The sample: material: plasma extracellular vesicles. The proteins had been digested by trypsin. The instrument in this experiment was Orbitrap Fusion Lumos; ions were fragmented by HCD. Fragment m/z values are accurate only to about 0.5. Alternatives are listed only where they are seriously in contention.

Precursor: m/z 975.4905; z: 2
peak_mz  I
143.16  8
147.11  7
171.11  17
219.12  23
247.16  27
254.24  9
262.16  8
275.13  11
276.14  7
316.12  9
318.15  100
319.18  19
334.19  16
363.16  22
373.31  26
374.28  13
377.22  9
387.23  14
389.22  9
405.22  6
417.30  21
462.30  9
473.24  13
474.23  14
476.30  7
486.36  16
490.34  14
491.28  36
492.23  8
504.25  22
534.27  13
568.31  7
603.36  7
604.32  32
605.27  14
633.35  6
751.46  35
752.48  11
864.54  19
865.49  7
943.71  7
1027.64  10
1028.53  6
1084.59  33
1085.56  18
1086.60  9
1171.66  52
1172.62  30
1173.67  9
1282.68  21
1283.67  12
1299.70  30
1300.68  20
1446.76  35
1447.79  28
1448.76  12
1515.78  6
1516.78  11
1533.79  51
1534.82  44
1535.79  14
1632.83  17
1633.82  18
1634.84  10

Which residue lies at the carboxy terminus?
K, that is, lysine.

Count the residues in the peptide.
It contains 17 residues.

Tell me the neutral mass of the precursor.
1948.966 Da; that is (m/z − 1.00728) times 2.

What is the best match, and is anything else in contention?
AVM(+15.99)VSFQSGYLFIQTDK, probability 0.99

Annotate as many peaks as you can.
147.11	y1
262.16	y2
363.16	y3
491.28	y4
604.32	y5
751.46	y6
864.54	y7
1027.64	y8
1084.59	y9
1171.66	y10
1299.70	y11
1446.76	y12
1533.79	y13
1632.83	y14
171.11	b2
318.15	b3
417.30	b4
504.25	b5
473.24	y4-H2O
474.23	y4-NH3
1282.68	y11-NH3
1515.78	y13-H2O
1516.78	y13-NH3
486.36	b5-H2O
633.35	b6-H2O
143.16	a2
389.22	a4
476.30	a5
492.23	y4 M+1
605.27	y5 M+1
752.48	y6 M+1
865.49	y7 M+1
1028.53	y8 M+1
1085.56	y9 M+1
1172.62	y10 M+1
1283.67	y11-NH3 M+1
1300.68	y11 M+1
1447.79	y12 M+1
1534.82	y13 M+1
1633.82	y14 M+1